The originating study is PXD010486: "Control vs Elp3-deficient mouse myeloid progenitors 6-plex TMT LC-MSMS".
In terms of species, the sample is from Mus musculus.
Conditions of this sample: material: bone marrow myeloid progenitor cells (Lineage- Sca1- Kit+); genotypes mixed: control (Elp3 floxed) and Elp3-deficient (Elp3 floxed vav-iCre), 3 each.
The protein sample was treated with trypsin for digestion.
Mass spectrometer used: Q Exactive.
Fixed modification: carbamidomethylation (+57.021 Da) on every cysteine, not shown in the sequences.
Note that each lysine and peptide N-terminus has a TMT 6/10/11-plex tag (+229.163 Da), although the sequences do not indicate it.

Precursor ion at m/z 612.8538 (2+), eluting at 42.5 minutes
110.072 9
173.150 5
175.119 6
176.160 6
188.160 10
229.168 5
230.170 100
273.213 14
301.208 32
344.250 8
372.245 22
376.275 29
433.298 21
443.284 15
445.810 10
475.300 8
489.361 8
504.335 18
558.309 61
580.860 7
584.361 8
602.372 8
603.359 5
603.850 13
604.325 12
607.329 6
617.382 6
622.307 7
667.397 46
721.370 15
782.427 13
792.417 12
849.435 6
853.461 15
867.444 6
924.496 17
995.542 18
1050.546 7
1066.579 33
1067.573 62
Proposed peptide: AAADYAGK
Probability correct: 99%
PTMs: only the fixed ones
Elemental formula: C49[13C]8H91N11[15N]2O16
From protein: DNA polymerase delta catalytic subunit (Pold1, P52431)
Taxon: Mus musculus
Precursor neutral mass: 1223.693 Da
Order not shown by the fragments: none
Annotated peaks:
110.072 9 ?
173.150 5 ?
175.119 6 ?
176.160 6 ?
188.160 10 ?
229.168 5 ?
230.170 100 whole tag
273.213 14 a1
301.208 32 b1
344.250 8 a2
372.245 22 b2
376.275 29 y1
433.298 21 y2
443.284 15 b3
445.810 10 ?
475.300 8 ?
489.361 8 ?
504.335 18 y3
558.309 61 b4
580.860 7 ?
584.361 8 ?
602.372 8 ?
603.359 5 ?
603.850 13 precursor-H2O²⁺
604.325 12 ?
607.329 6 ?
617.382 6 ?
622.307 7 ?
667.397 46 y4
721.370 15 b5
782.427 13 y5
792.417 12 b6
849.435 6 b7
853.461 15 y6
867.444 6 ?
924.496 17 y7
995.542 18 ?
1050.546 7 ?
1066.579 33 ?
1067.573 62 ?